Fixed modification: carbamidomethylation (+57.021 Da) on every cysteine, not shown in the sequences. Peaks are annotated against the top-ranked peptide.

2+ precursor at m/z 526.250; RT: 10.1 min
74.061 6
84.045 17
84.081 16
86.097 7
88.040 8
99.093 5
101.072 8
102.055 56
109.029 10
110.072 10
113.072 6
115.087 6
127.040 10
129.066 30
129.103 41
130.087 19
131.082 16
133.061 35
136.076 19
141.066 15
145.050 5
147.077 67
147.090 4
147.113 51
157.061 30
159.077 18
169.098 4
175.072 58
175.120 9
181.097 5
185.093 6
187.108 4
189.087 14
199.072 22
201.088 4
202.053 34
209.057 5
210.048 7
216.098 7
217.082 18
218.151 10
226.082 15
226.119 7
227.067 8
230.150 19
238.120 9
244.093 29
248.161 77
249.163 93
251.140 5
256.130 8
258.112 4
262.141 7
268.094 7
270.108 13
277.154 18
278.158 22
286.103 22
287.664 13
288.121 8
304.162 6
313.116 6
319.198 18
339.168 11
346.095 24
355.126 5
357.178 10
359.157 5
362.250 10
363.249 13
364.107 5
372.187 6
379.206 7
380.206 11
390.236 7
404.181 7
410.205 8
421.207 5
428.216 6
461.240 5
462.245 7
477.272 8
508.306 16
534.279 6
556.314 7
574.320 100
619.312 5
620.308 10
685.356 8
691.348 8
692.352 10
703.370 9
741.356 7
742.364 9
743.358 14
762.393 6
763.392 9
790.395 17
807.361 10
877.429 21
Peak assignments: 74.06 = imm. T; 84.05 = imm. E-H2O; 84.08 = imm. K-NH3; 102.06 = imm. E; 129.10 = y1-H2O; 130.09 = y1-NH3; 147.08 = a2; 147.11 = y1; 157.06 = b2-H2O; 175.07 = b2; 218.15 = y2; 238.12 = PSA-H2O internal; 244.09 = b3-H2O; 256.13 = PSA internal; 287.66 = y6²⁺; 319.20 = y3; 357.18 = PSAT internal; 390.24 = y4; 428.22 = PSATA internal; 477.27 = y5; 556.31 = y6-H2O; 574.32 = y6; 685.36 = y7-H2O; 703.37 = y7; 790.40 = y8; 877.43 = y9
Top hit: SSSSEPSATAK
Probability correct: 0.99
Other contenders: nothing close
Theoretical neutral mass: 1050.4829 Da; Share of listed intensity explained: 41%; Bond coverage: 9 of 10; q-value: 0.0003; Protein match: Guanyl-specific ribonuclease pgl-3 (pgl-3, G5EBV6); Taxon: Caenorhabditis elegans; Residues whose order the peaks leave open: none

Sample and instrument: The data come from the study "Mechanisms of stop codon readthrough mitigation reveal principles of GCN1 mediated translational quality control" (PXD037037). Species in the dataset: Caenorhabditis elegans and Homo sapiens. Digestion enzyme: trypsin. Setup: Q Exactive HF, HCD.